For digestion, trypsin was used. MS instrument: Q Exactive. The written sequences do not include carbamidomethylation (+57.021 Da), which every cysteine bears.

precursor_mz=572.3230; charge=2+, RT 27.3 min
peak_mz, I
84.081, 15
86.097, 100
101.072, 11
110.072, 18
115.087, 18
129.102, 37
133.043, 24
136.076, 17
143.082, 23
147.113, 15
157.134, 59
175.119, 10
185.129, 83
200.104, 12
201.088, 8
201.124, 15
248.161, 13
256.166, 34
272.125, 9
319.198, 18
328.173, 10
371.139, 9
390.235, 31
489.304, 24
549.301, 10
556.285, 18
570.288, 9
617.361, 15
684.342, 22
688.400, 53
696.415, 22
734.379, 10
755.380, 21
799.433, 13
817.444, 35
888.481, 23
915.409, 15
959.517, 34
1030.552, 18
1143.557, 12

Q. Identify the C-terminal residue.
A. K, lysine.

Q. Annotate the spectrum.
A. 86.10 [immonium L/I] | 185.13 [b2] | 157.13 [a2] | 688.40 [y7] | 129.10 [y1-H2O] | 817.44 [y8] | 256.17 [b3] | 959.52 [y10] | 390.24 [y4] | 489.30 [y5] | 888.48 [y9] | 143.08 [internal-AA] | 115.09 [internal-AA-CO] | 319.20 [y3] | 1030.55 [y11] | 617.36 [y6] | 84.08 [immonium K-NH3] | 147.11 [y1] | 799.43 [y8-H2O] | 248.16 [y2] | 200.10 [internal-AQ] | 101.07 [immonium Q] | 272.13 [internal-AAQ[+0.9840]] | 201.09 [internal-AQ[+0.9840]]

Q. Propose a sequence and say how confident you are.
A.
1. LAAAQ[+0.9840]AQVAATK [very high, 99%]

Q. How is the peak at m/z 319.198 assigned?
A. The peak at m/z 319.198 comes from y3, that is, the last 3 residues (ATK), charge 1+.

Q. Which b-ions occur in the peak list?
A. b2 and b3.